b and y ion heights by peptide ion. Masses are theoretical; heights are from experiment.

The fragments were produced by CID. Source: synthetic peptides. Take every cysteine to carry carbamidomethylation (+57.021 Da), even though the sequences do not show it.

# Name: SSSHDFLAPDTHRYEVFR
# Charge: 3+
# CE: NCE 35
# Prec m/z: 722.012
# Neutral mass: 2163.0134
peak_mz INTENSITY Ion
211.132 0.001 y3 2+
257.598 0.014 b5 2+
262.103 0.006 b3
275.653 0.002 y4 2+
322.187 0.025 y2
357.184 0.011 y5 2+
399.162 0.068 b4
421.256 0.060 y3
423.193 0.017 b8 2+
435.235 0.011 y6 2+
514.189 0.198 b5
529.233 0.008 b10 2+
550.298 0.057 y4
554.288 0.622 y8 2+
611.802 0.028 y9 2+
648.286 0.056 b12 2+
660.328 0.500 y10 2+
661.258 0.258 b6
695.847 0.677 y11 2+
713.362 0.431 y5
726.337 0.007 b13 2+
752.389 0.623 y12 2+
774.342 0.131 b7
807.868 0.015 b14 2+
825.923 0.778 y13 2+
845.379 0.213 b8
869.463 0.013 y6
872.390 0.079 b15 2+
883.436 1.000 y14 2+
921.924 0.025 b16 2+
942.432 0.048 b9
951.966 0.156 y15 2+
995.482 0.142 y16 2+
1006.522 0.009 y7
1057.458 0.152 b10
1107.569 0.007 y8
1158.506 0.003 b11
1650.839 0.001 y13
$$$$

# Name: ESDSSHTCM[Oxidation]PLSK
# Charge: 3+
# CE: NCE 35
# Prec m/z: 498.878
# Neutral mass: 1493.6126
peak_mz INTENSITY Ion
147.113 0.011 y1
217.082 0.012 b2
222.644 0.050 y4 2+
234.145 0.042 y2
296.162 0.073 y5 2+
322.120 0.001 b6 2+
332.109 0.009 b3
347.229 0.056 y3
372.643 0.014 b7 2+
376.177 0.028 y6 2+
419.141 0.011 b4
426.701 0.236 y7 2+
444.282 0.315 y4
506.173 0.004 b5
526.176 0.091 b9 2+
538.747 1.000 y9 2+
574.703 0.015 b10 2+
582.263 0.523 y10 2+
591.317 0.139 y5
631.245 0.046 b11 2+
639.776 0.328 y11 2+
643.232 0.016 b6
674.761 0.035 b12 2+
683.292 0.008 y12 2+
744.279 0.001 b7
751.348 0.017 y6
852.395 0.006 y7
1051.346 0.001 b9
1163.518 0.001 y10
$$$$

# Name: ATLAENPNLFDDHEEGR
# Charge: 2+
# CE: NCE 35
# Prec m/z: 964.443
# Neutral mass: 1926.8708
peak_mz INTENSITY Ion
286.176 0.003 b3
357.213 0.013 b4
361.183 0.025 y3
486.256 0.017 b5
490.226 0.034 y4
502.707 0.001 y8 2+
559.249 0.004 y9 2+
600.299 0.042 b6
616.271 0.006 y10 2+
627.284 0.167 y5
664.797 0.092 y11 2+
697.352 0.009 b7
721.818 0.153 y12 2+
742.311 0.156 y6
784.355 0.001 b14 2+
786.340 0.057 y13 2+
811.394 0.016 b8
821.858 0.130 y14 2+
848.876 0.002 b15 2+
857.338 0.186 y7
877.387 0.001 b16 2+
878.400 0.093 y15 2+
924.479 0.082 b9
928.924 0.018 y16 2+
1004.407 0.299 y8
1071.547 0.032 b10
1117.491 0.113 y9
1186.574 0.038 b11
1231.534 0.073 y10
1301.601 0.029 b12
1328.587 1.000 y11
1438.660 0.049 b13
1442.630 0.241 y12
1567.702 0.058 b14
1571.672 0.079 y13
1642.709 0.023 y14
1696.745 0.063 b15
1755.793 0.005 y15
$$$$

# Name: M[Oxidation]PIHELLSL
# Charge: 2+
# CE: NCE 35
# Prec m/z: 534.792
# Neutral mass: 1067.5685
peak_mz INTENSITY Ion
219.134 0.508 y2
245.095 0.017 b2
248.123 0.001 b4 2+
332.218 0.084 y3
356.205 0.003 y6 2+
358.180 0.024 b3
369.186 0.069 b6 2+
412.747 0.029 y7 2+
425.728 0.260 b7 2+
445.302 0.016 y4
469.244 0.659 b8 2+
495.238 0.028 b4
574.345 0.009 y5
624.281 0.042 b5
711.404 0.032 y6
737.365 0.303 b6
824.488 0.033 y7
850.449 1.000 b7
921.540 0.012 y8
937.481 0.155 b8
$$$$

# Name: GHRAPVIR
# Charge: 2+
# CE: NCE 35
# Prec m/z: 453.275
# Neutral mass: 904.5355
peak_mz INTENSITY Ion
175.119 0.520 y1
195.088 0.231 b2
260.143 0.035 b5 2+
278.184 0.016 y5 2+
288.203 0.069 y2
309.677 0.139 b6 2+
351.189 0.178 b3
356.235 0.276 y6 2+
366.219 0.256 b7 2+
387.271 0.084 y3
422.226 0.174 b4
424.764 0.479 y7 2+
484.324 0.272 y4
519.279 0.058 b5
555.361 0.626 y5
618.347 0.381 b6
711.462 0.024 y6
731.431 1.000 b7
848.521 0.001 y7
$$$$

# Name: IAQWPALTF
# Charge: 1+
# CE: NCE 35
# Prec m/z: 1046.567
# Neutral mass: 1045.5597
peak_mz INTENSITY Ion
313.187 0.013 b3
380.218 0.013 y3
451.255 0.002 y4
499.266 0.062 b4
548.308 1.000 y5
596.319 0.060 b5
667.356 0.163 b6
734.387 0.362 y6
780.440 0.920 b7
862.446 0.181 y7
881.488 0.658 b8
933.483 0.018 y8
$$$$

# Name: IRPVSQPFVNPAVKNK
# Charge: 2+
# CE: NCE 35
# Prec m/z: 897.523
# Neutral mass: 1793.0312
peak_mz INTENSITY Ion
261.156 0.066 y2
270.192 0.048 b2
367.245 0.017 b3
389.251 0.154 y3
435.264 0.016 y8 2+
463.266 0.033 b8 2+
466.314 0.078 b4
488.319 0.130 y4
553.346 0.043 b5
557.324 0.055 y10 2+
559.356 0.070 y5
618.348 0.136 b11 2+
621.354 0.153 y11 2+
653.867 0.394 b12 2+
656.409 0.444 y6
664.870 0.034 y12 2+
681.404 0.452 b6
703.401 0.204 b13 2+
714.404 0.105 y13 2+
762.930 0.123 y14 2+
767.449 0.178 b14 2+
770.452 0.278 y7
778.457 0.068 b7
824.470 0.601 b15 2+
840.981 0.221 y15 2+
869.520 0.252 y8
925.525 0.153 b8
1016.589 0.072 y9
1024.594 0.471 b9
1113.641 0.273 y10
1138.637 0.981 b10
1235.690 0.034 b11
1241.700 0.017 y11
1306.727 0.361 b12
1328.732 0.068 y12
1405.795 1.000 b13
1427.801 0.011 y13
1524.853 0.353 y14
1533.890 0.384 b14
1647.933 0.031 b15
$$$$

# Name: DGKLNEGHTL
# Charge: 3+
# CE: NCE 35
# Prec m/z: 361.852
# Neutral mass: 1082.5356
peak_mz INTENSITY Ion
132.102 0.058 y1
151.079 0.002 b3 2+
173.056 0.030 b2
214.119 0.005 y4 2+
233.150 0.144 y2
264.642 0.038 b5 2+
278.640 0.038 y5 2+
301.151 0.021 b3
329.164 0.332 b6 2+
335.661 0.050 y6 2+
357.674 0.001 b7 2+
370.208 0.032 y3
392.203 0.024 y7 2+
414.235 0.061 b4
426.204 0.095 b8 2+
427.230 0.429 y4
456.251 0.132 y8 2+
484.762 1.000 y9 2+
528.278 0.046 b5
556.273 0.133 y5
657.320 0.003 b6
670.315 0.005 y6
714.342 0.005 b7
783.400 0.006 y7
$$$$